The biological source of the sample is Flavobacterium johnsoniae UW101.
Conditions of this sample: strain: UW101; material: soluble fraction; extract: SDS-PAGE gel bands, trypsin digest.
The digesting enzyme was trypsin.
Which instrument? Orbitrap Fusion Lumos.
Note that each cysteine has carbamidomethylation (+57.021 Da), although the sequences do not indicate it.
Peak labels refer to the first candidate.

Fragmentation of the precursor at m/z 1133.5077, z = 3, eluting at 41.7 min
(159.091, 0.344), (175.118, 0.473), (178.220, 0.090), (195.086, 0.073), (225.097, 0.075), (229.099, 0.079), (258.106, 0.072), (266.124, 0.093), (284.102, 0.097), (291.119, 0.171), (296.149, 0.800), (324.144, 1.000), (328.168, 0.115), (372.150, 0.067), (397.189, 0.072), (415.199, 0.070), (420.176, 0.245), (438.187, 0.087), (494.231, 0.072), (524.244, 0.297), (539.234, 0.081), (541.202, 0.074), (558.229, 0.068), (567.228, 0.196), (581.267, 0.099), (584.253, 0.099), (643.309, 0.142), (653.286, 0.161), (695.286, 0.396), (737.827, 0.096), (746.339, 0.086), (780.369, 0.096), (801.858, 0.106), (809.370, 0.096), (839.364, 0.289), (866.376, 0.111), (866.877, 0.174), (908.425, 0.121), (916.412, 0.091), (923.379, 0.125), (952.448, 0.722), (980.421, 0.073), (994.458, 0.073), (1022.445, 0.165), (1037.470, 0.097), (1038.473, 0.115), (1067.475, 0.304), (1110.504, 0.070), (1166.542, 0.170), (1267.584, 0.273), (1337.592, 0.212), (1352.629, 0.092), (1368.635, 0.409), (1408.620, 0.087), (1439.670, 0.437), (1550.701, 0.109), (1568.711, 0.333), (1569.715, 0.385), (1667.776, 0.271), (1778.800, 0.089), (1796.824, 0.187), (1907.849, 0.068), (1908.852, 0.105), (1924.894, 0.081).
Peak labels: 175.118: y1, 524.244: y4, 653.286: y5, 839.364: y6, 952.448: y7, 1067.475: y8, 1166.542: y9, 1267.584: y10, 1368.635: y11, 1439.670: y12, 1568.711: y13, 1667.776: y14, 1796.824: y15, 1924.894: y16, 1352.629: y23 2+, 324.144: b2, 438.187: b3, 567.228: b4, 695.286: b5, 923.379: b7, 1022.445: b8, 1337.592: b11, 737.827: b12 2+, 801.858: b13 2+, 866.376: b14 2+, 1550.701: y13-H2O, 1778.800: y15-H2O, 1907.849: y16-NH3, 420.176: b3-H2O, 296.149: a2, 539.234: a4, 994.458: a8, 229.099: internal PM, 258.106: internal EQ, 266.124: internal HQ, 328.168: internal PMV, 372.150: internal NEQ, 415.199: internal DLW, 494.231: internal LDHQ, 558.229: internal WNEQ, 643.309: internal PMVSLD, 159.091: immonium W, 866.877: b14 2+ M+1, 1569.715: y13 M+1, 1908.852: y16-NH3 M+1
Putative peptide: HWNEQPMVSLDHQEVEATTVDLWESFDR, almost certain
Chemical formula: C149H216N40O50S | Mass error: -8.7 ppm | Intensity explained: 85% | Source protein: 4Fe-4S ferredoxin, iron-sulfur binding domain protein (Fjoh_1635, A5FJF2) | Location: 721-748 | Precursor neutral mass: 3397.501 Da | Stretches of unproven order: H1-W2, P6-M7, S9-D11, S25-D27